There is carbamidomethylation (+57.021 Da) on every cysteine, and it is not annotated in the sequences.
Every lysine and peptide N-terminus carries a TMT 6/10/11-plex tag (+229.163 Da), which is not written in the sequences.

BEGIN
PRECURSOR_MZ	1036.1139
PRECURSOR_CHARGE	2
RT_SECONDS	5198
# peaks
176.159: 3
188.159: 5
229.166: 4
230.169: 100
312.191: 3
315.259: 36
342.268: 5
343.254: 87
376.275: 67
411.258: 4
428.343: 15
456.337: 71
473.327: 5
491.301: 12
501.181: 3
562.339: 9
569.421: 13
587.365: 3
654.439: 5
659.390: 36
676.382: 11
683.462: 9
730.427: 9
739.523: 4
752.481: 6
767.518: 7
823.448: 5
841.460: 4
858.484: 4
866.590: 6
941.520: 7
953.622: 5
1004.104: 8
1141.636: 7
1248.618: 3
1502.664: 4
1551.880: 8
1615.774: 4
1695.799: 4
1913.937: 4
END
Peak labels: 376.275: y1 +K, 491.301: y2 +D, 562.339: y3 +A, 659.390: y4 +P, 730.427: y5 +A, 858.484: y6 +Q, 343.254: b1 +L, 456.337: b2 +I, 654.439: b4 +PT, 767.518: b5 +L, 866.590: b6 +V, 953.622: b7 +S, 841.460: y6-17, 941.520: y7-64, 1141.636: y9-64, 1551.880: y13-64, 315.259: a1, 428.343: a2, 739.523: a5, 312.191: int(IPT), 411.258: int(PTLV), 230.169: tag ion
Best match: LIPTLVSIM[Oxidation]QAPADK - 99%
Calculated monoisotopic mass: 2070.2164 Da | Bond coverage: 12 of 14 | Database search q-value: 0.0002

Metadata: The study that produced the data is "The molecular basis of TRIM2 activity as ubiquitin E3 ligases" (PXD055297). The study covers Homo sapiens and Mus musculus. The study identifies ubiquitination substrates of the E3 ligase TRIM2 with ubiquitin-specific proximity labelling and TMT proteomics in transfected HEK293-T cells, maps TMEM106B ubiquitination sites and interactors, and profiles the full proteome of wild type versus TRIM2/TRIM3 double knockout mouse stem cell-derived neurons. The sample: method: TMT isobaric labelling, high pH reversed-phase fractionation, nanoLC-MS/MS DDA; fraction: fraction 7. Digestion protease: trypsin. Ions fragmented via HCD.